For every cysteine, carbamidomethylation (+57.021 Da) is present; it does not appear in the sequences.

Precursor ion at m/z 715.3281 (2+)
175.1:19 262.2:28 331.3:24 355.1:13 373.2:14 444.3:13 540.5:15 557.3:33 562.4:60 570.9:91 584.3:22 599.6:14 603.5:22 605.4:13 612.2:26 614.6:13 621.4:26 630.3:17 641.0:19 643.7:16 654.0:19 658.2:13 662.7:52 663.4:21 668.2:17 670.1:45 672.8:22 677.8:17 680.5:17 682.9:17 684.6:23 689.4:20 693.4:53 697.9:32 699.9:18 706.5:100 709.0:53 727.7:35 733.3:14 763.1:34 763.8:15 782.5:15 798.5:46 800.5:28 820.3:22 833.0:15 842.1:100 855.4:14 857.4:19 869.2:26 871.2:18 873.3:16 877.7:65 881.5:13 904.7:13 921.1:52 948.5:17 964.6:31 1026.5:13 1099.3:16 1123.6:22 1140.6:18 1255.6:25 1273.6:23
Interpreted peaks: 706.5 -> precursor-H2O++, 570.9 -> y11++, 557.3 -> y4+, 800.5 -> y7+, 262.2 -> a3+, 612.2 -> b7-H2O+, 621.4 -> y12++, 1255.6 -> b13+, 331.3 -> y2+, 1123.6 -> y11-NH3+, 175.1 -> y1+, 1140.6 -> y11+, 630.3 -> b7+, 1099.3 -> b12+, 873.3 -> b10+, 782.5 -> y7-H2O+, 855.4 -> b10-H2O+, 444.3 -> b5+, 1026.5 -> y10-NH3+
ID: MGTPGGEGGEPERR
Probability: 0.99
Mods: none
Intensity explained: 31%
Bonds covered: 7 of 13
Source protein: LIM and SH3 domain protein 1 (LASP1, A0A6J0TMZ9)
Neutral mass: 1428.642 Da
Residues the ladder does not order: M1-G2, P4-G5, G6-E7, G8-E10, P11-E12

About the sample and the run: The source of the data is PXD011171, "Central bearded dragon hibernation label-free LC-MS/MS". Species of origin: Pogona vitticeps. The proteins underwent trypsin digestion. The peptides were measured on Orbitrap Fusion Lumos. Low-resolution MS/MS; allow 0.5 m/z on fragment masses.